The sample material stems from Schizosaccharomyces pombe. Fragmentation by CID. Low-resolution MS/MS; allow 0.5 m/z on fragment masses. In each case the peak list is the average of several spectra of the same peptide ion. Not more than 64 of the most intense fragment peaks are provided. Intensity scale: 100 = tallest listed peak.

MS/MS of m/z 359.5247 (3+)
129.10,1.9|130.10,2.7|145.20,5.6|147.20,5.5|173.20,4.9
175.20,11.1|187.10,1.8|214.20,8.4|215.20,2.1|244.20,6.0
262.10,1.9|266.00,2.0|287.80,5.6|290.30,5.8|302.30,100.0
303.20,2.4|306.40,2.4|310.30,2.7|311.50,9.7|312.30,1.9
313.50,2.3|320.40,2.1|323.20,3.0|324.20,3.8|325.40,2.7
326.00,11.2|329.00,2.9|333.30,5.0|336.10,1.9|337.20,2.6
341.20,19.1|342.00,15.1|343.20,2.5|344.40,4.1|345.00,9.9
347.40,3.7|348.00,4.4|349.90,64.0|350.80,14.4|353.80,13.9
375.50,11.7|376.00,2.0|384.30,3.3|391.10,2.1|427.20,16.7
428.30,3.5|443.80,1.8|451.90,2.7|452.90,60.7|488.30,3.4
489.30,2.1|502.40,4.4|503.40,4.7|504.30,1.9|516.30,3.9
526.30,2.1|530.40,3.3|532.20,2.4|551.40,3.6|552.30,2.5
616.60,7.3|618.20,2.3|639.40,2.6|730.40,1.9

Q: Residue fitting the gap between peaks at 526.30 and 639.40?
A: Gap of 113.10 observed, consistent with residue mass 113.08 for leucine or isoleucine (L/I).

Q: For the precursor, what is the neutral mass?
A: 1075.552 Da. Working: subtract the proton mass 1.00728 from the m/z, then multiply by 3.

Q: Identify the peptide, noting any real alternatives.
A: TAHQLVHDR
Assignment confidence: 99%
Lower-ranked matches: nothing close

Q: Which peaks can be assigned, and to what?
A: 145.20 (a2), 173.20 (b2), 175.20 (y1), 214.20 (y3++ or y5+++), 290.30 (y2), 302.30 (y7+++), 310.30 (b3), 311.50 (y5-H2O++), 326.00 (b6++), 353.80 (precursor-H2O+++), 375.50 (y6-H2O++), 384.30 (y6++), 427.20 (y3), 428.30 (y3 M+1), 452.90 (y7++), 526.30 (y4), 551.40 (b5), 639.40 (y5)